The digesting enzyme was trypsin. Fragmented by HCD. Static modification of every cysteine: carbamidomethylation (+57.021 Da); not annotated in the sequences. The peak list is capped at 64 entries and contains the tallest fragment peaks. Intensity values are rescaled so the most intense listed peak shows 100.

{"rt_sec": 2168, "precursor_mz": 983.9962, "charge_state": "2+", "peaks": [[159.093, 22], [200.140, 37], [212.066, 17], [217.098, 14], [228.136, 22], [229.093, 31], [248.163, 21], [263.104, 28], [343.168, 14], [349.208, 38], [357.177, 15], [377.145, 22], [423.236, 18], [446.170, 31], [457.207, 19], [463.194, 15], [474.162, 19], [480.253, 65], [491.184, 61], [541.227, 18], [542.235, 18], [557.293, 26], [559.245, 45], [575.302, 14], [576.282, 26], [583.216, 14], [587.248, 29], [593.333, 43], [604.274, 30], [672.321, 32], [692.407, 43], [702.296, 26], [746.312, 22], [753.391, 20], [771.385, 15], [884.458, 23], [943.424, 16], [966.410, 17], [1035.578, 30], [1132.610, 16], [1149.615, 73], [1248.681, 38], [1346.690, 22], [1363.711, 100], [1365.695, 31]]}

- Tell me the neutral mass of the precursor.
  Neutral mass: 1965.978 Da; formula: (m/z − 1.00728) × 2.

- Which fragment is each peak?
  248.163: y2+; 349.208: y3+; 480.253: y4+; 593.333: y5+; 692.407: y6+; 1035.578: y9+; 1149.615: y10+; 575.302: y10++; 1248.681: y11+; 1363.711: y12+; 263.104: b2+; 377.145: b3+; 491.184: b4+; 604.274: b5+; 1132.610: y10-NH3+; 1346.690: y12-NH3+; 474.162: b4-NH3+; 587.248: b5-NH3+; 463.194: a4+; 576.282: a5+; 200.140: int(NI-CO); 228.136: int(NI); 229.093: int(NN); 457.207: int(DNNI)

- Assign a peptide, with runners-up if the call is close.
  FDNNIDVNTEIVIMTTK (confidence 0.99)

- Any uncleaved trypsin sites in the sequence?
  Missed cleavages: none.

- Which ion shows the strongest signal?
  Peak m/z 1363.711 -> y12+: the last 12 residues (DVNTEIVIMTTK), charge 1+.

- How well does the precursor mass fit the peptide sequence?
  The theoretical value, m/z 983.9931, yields a relative error of +3.1 ppm.

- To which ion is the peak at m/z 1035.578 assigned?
  That's y9+ at m/z 1035.578, in other words the last 9 residues (TEIVIMTTK), charge 1+.